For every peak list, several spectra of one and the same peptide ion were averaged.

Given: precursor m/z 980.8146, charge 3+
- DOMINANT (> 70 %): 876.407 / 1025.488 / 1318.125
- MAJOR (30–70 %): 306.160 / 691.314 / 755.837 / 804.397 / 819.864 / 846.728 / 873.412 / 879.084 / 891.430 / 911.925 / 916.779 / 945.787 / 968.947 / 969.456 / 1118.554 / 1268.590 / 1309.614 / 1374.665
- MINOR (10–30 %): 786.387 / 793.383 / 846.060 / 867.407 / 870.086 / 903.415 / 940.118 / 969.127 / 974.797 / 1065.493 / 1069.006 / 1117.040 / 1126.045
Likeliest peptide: SAQHLQQSNASTEQQLANLSLNDGVLSS
Posterior probability: 90%
Explained intensity: 79%
Backbone bonds with an ion: 13 of 27
Identified fragments:
- 306.16: y3
- 691.31: y7
- 755.84: b14^2
- 786.39: y8-H2O
- 793.38: b7
- 804.40: y8
- 819.86: b15^2
- 867.41: b16-H2O^2
- 873.41: y9-H2O
- 876.41: b16^2
- 891.43: y9
- 903.42: b17-NH3^2
- 911.93: b17^2
- 968.95: b18^2
- 969.46: b18^2 13C
- 974.80: precursor-H2O^3
- 1025.49: b19^2
- 1065.49: b10
- 1069.01: b20^2
- 1117.04: b21-NH3^2
- 1118.55: y11
- 1268.59: b24^2
- 1309.61: b25-NH3^2
- 1318.13: b25^2
- 1374.67: b26^2

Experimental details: Organism(s): Zea mays. Precursors were fragmented using CID.